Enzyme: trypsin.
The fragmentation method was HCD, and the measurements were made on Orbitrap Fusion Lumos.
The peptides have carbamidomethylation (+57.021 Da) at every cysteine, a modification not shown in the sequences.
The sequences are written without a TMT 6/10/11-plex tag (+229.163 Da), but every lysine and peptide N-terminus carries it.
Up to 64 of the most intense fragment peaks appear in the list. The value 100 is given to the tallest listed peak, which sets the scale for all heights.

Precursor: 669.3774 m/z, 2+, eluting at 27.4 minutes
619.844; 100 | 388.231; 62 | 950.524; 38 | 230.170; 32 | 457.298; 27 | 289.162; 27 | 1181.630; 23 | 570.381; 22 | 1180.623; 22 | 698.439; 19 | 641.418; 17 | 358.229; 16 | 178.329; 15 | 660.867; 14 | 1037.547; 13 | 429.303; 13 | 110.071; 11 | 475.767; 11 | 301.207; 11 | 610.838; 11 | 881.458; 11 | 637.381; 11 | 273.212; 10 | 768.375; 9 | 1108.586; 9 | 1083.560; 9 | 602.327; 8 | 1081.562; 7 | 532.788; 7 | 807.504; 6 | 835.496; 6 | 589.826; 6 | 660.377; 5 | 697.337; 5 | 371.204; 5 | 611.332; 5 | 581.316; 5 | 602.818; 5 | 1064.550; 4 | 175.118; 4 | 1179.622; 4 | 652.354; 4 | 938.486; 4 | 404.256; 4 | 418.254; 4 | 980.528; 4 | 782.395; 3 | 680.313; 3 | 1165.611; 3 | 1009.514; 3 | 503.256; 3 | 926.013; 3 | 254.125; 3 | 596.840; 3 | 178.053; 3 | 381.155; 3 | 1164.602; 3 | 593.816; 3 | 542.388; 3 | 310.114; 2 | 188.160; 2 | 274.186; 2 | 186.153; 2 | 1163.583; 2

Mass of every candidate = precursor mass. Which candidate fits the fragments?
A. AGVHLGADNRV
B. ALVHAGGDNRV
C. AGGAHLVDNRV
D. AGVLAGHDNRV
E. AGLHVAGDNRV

Answer D: AGVLAGHDNRV. How many b and y ions match? 16 for A, 12 for B, 15 for C, 20 for D and 14 for E.

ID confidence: 99%
Fragment annotation: {"immonium H": 110.07, "cleaved tag": 230.17, "a1+": 273.21, "y2+": 274.19, "b1+": 301.21, "int(GHD)": 310.11, "b2+": 358.23, "y3-NH3+": 371.20, "y3+": 388.23, "b7++": 418.25, "a3+": 429.30, "b3+": 457.30, "b8++": 475.77, "y4+": 503.26, "b9++": 532.79, "a4+": 542.39, "b4+": 570.38, "b10-NH3++": 602.33, "b10++": 610.84, "b5+": 641.42, "precursor-H2O++": 660.38, "precursor-NH3++": 660.87, "y6-NH3+": 680.31, "y6+": 697.34, "b6+": 698.44, "y7+": 768.38, "a7+": 807.50, "b7+": 835.50, "y8+": 881.46, "b8+": 950.52, "y9+": 980.53, "y10+": 1037.55}